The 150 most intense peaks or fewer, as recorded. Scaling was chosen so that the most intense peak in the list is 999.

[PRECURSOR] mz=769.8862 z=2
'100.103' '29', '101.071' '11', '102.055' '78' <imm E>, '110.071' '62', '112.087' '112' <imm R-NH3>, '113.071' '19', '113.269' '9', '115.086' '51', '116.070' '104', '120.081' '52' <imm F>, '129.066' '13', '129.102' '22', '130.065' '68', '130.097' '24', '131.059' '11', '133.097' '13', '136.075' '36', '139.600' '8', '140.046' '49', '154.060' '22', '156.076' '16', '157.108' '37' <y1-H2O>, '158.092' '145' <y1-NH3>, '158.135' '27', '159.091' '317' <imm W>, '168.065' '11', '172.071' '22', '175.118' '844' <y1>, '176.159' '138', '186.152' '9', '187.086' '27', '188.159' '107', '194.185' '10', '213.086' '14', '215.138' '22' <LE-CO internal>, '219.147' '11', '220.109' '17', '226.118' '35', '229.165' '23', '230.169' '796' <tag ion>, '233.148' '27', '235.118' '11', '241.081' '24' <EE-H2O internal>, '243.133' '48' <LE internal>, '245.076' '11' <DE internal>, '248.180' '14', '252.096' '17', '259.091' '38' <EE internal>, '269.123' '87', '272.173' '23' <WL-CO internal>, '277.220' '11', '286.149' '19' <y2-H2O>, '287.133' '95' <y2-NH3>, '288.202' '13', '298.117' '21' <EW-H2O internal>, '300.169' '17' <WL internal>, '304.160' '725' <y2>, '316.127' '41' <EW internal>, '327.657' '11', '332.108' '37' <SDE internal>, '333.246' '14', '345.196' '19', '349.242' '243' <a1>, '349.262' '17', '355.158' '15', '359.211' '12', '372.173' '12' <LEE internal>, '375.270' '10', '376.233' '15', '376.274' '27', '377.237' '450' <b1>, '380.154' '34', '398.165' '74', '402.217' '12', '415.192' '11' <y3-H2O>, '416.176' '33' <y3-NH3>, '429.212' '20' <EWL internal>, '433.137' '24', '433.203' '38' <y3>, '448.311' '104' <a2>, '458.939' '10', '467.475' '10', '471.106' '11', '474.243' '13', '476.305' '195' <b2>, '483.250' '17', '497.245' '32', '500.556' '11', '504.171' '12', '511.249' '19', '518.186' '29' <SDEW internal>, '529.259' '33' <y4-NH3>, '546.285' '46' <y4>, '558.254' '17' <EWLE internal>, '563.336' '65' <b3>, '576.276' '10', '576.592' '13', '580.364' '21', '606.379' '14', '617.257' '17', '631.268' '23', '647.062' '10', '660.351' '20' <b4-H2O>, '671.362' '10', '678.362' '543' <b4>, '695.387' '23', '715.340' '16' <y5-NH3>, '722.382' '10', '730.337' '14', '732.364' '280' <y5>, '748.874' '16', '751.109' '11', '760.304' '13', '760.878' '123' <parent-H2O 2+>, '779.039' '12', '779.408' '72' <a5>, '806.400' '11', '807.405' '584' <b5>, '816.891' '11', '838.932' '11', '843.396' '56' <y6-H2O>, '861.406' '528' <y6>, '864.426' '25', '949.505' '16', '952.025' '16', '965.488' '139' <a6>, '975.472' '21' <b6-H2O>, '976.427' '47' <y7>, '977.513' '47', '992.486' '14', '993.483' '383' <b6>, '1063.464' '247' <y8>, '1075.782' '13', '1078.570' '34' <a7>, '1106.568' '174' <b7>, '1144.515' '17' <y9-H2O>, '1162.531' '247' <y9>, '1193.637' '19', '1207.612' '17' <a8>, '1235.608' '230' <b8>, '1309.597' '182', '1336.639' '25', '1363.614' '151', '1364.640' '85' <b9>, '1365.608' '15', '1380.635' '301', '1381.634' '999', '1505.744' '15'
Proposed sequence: [TMT6plex]-FVSDEWLEER
Conf.: secure
Molecular formula: C67[13C]4H104N15[15N]O22
Precursor error: -2.4 ppm
Explained intensity: 70%
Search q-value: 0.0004
Protein match: cystathionine beta-synthase (NEMVEDRAFT_v1g165248, A7S1D2)
Location: 374-383

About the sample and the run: The sample was sourced from Nematostella vectensis. Recorded for this sample: material: decellularized mesoglea (extracellular matrix). The protein sample was treated with trypsin for digestion. The peptides were measured on Q Exactive.